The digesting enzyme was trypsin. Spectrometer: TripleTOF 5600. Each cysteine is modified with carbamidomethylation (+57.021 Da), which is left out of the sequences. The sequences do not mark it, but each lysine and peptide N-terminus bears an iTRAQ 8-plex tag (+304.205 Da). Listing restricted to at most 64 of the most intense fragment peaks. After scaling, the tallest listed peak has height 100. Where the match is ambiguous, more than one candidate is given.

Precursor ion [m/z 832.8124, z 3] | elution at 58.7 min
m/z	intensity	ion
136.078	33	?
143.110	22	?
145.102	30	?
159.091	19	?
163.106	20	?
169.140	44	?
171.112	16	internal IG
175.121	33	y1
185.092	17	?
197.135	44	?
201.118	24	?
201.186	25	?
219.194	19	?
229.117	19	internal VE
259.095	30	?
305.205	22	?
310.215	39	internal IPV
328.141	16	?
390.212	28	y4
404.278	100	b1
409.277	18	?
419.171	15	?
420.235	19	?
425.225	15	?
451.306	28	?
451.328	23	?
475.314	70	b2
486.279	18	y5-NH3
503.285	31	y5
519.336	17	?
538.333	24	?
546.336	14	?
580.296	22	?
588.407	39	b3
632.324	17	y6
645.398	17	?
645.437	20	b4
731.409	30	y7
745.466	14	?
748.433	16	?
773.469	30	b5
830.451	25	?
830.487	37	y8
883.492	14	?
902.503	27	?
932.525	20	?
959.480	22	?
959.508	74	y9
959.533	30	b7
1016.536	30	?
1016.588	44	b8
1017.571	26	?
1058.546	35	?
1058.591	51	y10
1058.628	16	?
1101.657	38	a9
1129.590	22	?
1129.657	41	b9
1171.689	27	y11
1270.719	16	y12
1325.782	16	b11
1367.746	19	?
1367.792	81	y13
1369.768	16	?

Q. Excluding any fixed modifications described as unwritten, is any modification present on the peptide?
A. None.

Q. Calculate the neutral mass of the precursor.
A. 2495.415 Da = 3 × (m/z − 1.00728).

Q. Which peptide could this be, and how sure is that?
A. VAIGQEGGIPVLVEVVELGSAR [99%]

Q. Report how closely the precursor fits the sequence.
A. From the calculated m/z, 832.8161, an error of -4.5 ppm follows.

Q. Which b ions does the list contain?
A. b1, b2, b3, b4, b5, b7, b8, b9 and b11.